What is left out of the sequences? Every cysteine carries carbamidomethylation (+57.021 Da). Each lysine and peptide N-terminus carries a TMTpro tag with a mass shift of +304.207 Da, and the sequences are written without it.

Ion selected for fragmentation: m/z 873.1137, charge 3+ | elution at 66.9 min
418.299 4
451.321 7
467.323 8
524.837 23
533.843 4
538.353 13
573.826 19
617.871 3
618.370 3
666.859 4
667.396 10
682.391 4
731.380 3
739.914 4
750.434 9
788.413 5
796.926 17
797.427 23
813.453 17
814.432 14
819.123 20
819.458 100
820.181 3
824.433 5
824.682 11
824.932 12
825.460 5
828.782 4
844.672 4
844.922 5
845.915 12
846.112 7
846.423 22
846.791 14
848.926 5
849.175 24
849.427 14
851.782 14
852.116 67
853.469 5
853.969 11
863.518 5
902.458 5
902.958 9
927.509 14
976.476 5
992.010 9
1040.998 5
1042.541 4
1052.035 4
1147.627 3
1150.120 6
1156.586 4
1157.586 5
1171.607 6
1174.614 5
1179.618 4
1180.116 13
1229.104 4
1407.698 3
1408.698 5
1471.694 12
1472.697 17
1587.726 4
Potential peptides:
1. IKT[Phospho]DGEENDIM[Oxidation]ESK | near certain, 99%
Molecular formula: C89[13C]21H185N20[15N]6O41PS
Monoisotopic mass: 2616.3176 Da
Precursor mass error: +0.7 ppm
Intensity explained: 42%
Backbone bonds with an ion: 10 of 13
Protein's organism: Plasmodium falciparum
Labelled peaks:
418.299 4 b1
451.321 7 y1
467.323 8 b3-H3PO4++
524.837 23 b4-H3PO4++
533.843 4 unassigned
538.353 13 y2
573.826 19 b4++
617.871 3 b6-H3PO4++
618.370 3 b6-H3PO4++ isotope
666.859 4 b6++
667.396 10 y3
682.391 4 b7-H3PO4++
731.380 3 b7++
739.914 4 unassigned
750.434 9 y4-CH4SO
788.413 5 unassigned
796.926 17 b9-H3PO4++
797.427 23 b9-H3PO4++ isotope
813.453 17 unassigned
814.432 14 y4
819.123 20 unassigned
819.458 100 unassigned
820.181 3 unassigned
824.433 5 unassigned
824.682 11 unassigned
824.932 12 unassigned
825.460 5 unassigned
828.782 4 unassigned
844.672 4 unassigned
844.922 5 unassigned
845.915 12 b9++
846.112 7 unassigned
846.423 22 b9++ isotope
846.791 14 unassigned
848.926 5 unassigned
849.175 24 unassigned
849.427 14 unassigned
851.782 14 p-CH4SO+++
852.116 67 unassigned
853.469 5 b10-H3PO4++
853.969 11 unassigned
863.518 5 y5-CH4SO
902.458 5 b10++
902.958 9 b10++ isotope
927.509 14 y5
976.476 5 unassigned
992.010 9 unassigned
1040.998 5 unassigned
1042.541 4 y6
1052.035 4 unassigned
1147.627 3 unassigned
1150.120 6 unassigned
1156.586 4 y7
1157.586 5 y7 isotope
1171.607 6 unassigned
1174.614 5 unassigned
1179.618 4 unassigned
1180.116 13 unassigned
1229.104 4 unassigned
1407.698 3 y10-CH4SO
1408.698 5 y10-CH4SO isotope
1471.694 12 y10
1472.697 17 y10 isotope
1587.726 4 unassigned

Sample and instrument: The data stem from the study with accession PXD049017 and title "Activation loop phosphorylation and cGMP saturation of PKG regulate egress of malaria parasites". Sample from Plasmodium falciparum 3D7. Sample details: strain: 3D7; material: schizonts; treatment: compound 2 for 2 h then washout for 15 min; extract: phosphopeptides (SMOAC TiO2 and Fe-NTA), high pH reversed-phase fraction; tmt mix: PKG-GFP control, pkg T695A and pkg T695E lines (rapamycin treated), 3 biological x 2 technical replicates; fraction: 4. Digestion enzyme: trypsin. Tandem mass spectra were obtained on Orbitrap Eclipse by means of CID fragmentation.